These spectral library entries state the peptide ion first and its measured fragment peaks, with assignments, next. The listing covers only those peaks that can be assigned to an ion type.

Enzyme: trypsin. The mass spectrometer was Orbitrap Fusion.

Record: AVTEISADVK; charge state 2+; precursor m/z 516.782
	{102.055, 3} [imm(E)]
	{129.102, 22} [y1-H2O]
	{130.086, 8} [y1-NH3]
	{143.117, 100} [a2]
	{147.112, 19} [y1]
	{171.112, 49} [b2]
	{183.112, 3} [internal-VT-H2O]
	{201.123, 6} [internal-VT]
	{203.102, 18} [internal-TE-CO]
	{213.087, 7} [internal-TE-H2O]
	{231.097, 42} [internal-TE]
	{246.181, 33} [y2]
	{254.150, 6} [b3-H2O]
	{272.161, 9} [b3]
	{274.103, 4} [internal-SAD]
	{344.182, 6} [y3-NH3]
	{361.209, 7} [y3]
	{373.173, 4} [internal-SADV]
	{383.193, 9} [b4-H2O]
	{387.187, 7} [internal-ISAD]
	{401.204, 7} [b4]
	{422.726, 6} [y8-H2O^2]
	{431.730, 9} [y8^2]
	{432.241, 11} [y4]
	{472.256, 6} [y9-H2O^2]
	{507.778, 15} [precursor-H2O^2]
	{519.278, 50} [y5]
	{632.363, 67} [y6]
	{743.393, 5} [y7-H2O]
	{761.405, 26} [y7]
	{769.368, 5} [b8-H2O]
	{862.452, 96} [y8]
Confidence in the match: 0.99

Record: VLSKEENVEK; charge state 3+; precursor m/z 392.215
	{129.102, 100} [y1-H2O]
	{130.086, 19} [y1-NH3]
	{147.112, 27} [y1]
	{173.128, 8} [internal-LS-CO]
	{185.164, 55} [a2]
	{198.123, 6} [internal-SK-H2O]
	{201.123, 7} [internal-LS]
	{213.159, 10} [b2]
	{216.134, 22} [internal-SK]
	{258.145, 18} [y2-H2O]
	{276.155, 14} [y2]
	{327.166, 5} [internal-SKE-H2O]
	{345.177, 6} [internal-SKE]
	{355.125, 7} [internal-EEN-H2O]
	{373.135, 9} [internal-EEN]
	{375.224, 7} [y3]
	{429.713, 14} [y7-NH3^2]
	{438.227, 35} [y7^2]
	{458.262, 3} [internal-LSKE]
	{472.204, 6} [internal-EENV]
	{472.737, 9} [y8-H2O^2]
	{473.230, 7} [y8-NH3^2]
	{481.742, 84} [y8^2]
	{489.266, 13} [y4]
	{529.279, 7} [y9-H2O^2]
	{538.284, 39} [y9^2]
	{600.297, 7} [y5-H2O]
	{618.308, 24} [y5]
	{729.339, 15} [y6-H2O]
	{747.349, 85} [y6]
	{800.412, 5} [b7]
	{875.442, 17} [y7]
	{962.473, 14} [y8]
Confidence in the match: 0.99

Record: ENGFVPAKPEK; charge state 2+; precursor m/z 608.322
	{120.080, 9} [imm(F)]
	{129.102, 13} [y1-H2O]
	{130.086, 3} [y1-NH3]
	{147.112, 6} [y1]
	{169.096, 3} [internal-PA]
	{226.081, 10} [b2-H2O]
	{244.092, 6} [b2]
	{283.102, 9} [b3-H2O]
	{297.192, 13} [internal-PAK]
	{301.115, 9} [b3]
	{304.166, 2} [internal-GFV]
	{319.139, 5} [internal-NGF]
	{335.198, 4} [y6^2]
	{355.195, 2} [y3-H2O]
	{373.207, 28} [y3]
	{384.736, 2} [y7^2]
	{418.206, 2} [internal-NGFV]
	{420.187, 6} [a4]
	{430.171, 22} [b4-H2O]
	{431.161, 7} [b4-NH3]
	{448.181, 9} [b4]
	{486.780, 4} [y9^2]
	{523.286, 3} [internal-PAKPE]
	{529.240, 5} [b5-H2O]
	{530.231, 3} [b5-NH3]
	{543.801, 3} [y10^2]
	{547.249, 3} [b5]
	{572.342, 4} [y5]
	{599.316, 22} [precursor-H2O^2]
	{599.816, 23} [precursor-NH3^2]
	{651.381, 5} [y6-H2O]
	{669.392, 100} [y6]
	{768.460, 25} [y7]
	{915.525, 5} [y8]
	{972.549, 12} [y9]
Confidence in the match: 0.99

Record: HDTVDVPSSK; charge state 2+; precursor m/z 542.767
	{110.071, 82} [imm(H)]
	{129.102, 18} [y1-H2O]
	{130.086, 6} [y1-NH3]
	{147.112, 18} [y1]
	{185.092, 2} [internal-PS]
	{201.123, 4} [internal-TV]
	{216.134, 9} [y2-H2O]
	{217.081, 3} [internal-DT]
	{234.144, 24} [y2]
	{235.083, 5} [b2-H2O]
	{253.093, 97} [b2]
	{298.138, 3} [internal-DTV-H2O]
	{303.167, 4} [y3-H2O]
	{316.149, 5} [internal-DTV]
	{321.176, 12} [y3]
	{354.140, 12} [b3]
	{382.683, 2} [b7^2]
	{400.218, 15} [y4-H2O]
	{417.192, 2} [b8-H2O^2]
	{418.230, 100} [y4]
	{431.177, 7} [internal-DTVD]
	{435.199, 5} [b4-H2O]
	{453.208, 8} [b4]
	{499.289, 8} [y5-H2O]
	{517.298, 52} [y5]
	{533.762, 58} [precursor-H2O^2]
	{550.225, 15} [b5-H2O]
	{568.236, 60} [b5]
	{632.325, 12} [y6]
	{639.310, 13} [a6]
	{649.293, 15} [b6-H2O]
	{667.304, 52} [b6]
	{731.393, 11} [y7]
	{814.429, 7} [y8-H2O]
	{832.439, 45} [y8]
	{851.387, 4} [b8]
	{929.458, 6} [y9-H2O]
	{938.416, 3} [b9]
	{947.465, 43} [y9]
Confidence in the match: 0.99